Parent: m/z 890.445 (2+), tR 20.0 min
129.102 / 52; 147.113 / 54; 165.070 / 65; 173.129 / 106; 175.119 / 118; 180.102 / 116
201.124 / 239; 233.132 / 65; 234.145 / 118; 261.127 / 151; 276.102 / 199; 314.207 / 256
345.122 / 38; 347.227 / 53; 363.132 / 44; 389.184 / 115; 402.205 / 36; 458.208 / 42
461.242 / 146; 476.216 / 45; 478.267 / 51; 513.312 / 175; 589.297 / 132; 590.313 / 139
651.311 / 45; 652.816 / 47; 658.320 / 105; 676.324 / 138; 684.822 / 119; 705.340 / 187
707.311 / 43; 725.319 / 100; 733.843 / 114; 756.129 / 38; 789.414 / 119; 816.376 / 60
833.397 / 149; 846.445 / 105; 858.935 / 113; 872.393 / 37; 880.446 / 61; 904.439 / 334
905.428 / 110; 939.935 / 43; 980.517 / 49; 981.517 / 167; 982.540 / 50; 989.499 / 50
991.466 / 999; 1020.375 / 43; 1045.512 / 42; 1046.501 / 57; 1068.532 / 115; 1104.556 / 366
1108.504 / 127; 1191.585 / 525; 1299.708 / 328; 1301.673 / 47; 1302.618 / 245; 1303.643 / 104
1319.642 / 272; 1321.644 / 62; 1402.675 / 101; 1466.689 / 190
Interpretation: SLIM[+15.9949]QSISAQDENLSK, very strong, 99%
PTMs: oxidation on M4
Elemental formula: C73H126N20O29S
Bond coverage: 13 of 15
Source protein: N-alpha-acetyltransferase 25, NatB auxiliary subunit (NAA25, Q14CX7)
Observed mass: 1778.875 Da
Residues the ladder does not order: S1-L2, E12-N13
Identified fragments:
y_1-H2O	129.102
y_1	147.113
a_2	173.129
b_2	201.124
int(IM[+15.9949]-CO)	233.132
y_2	234.145
int(IM[+15.9949])	261.127
int(M[+15.9949]Q)	276.102
b_3	314.207
int(M[+15.9949]QS-H2O)	345.122
y_3	347.227
int(M[+15.9949]QS)	363.132
int(IM[+15.9949]Q)	389.184
b_4	461.242
int(IM[+15.9949]QS)	476.216
b_5	589.297
y_5	590.313
y_12-H2O 2+	651.311
b_6-H2O	658.320
b_6	676.324
y_6	705.340
y_13-NH3 2+	725.319
y_13 2+	733.843
b_7	789.414
y_7-NH3	816.376
y_7	833.397
y_8	904.439
y_9	991.466
y_10	1104.556
y_11	1191.585
y_12-NH3	1302.618
y_12	1319.642
y_13-CH4SO	1402.675
y_13	1466.689

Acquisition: The analysed material came from Homo sapiens. Experimental condition: run type: fraction series; strain: HEK293; material: cells; fraction: 08. Fragmentation mode: HCD.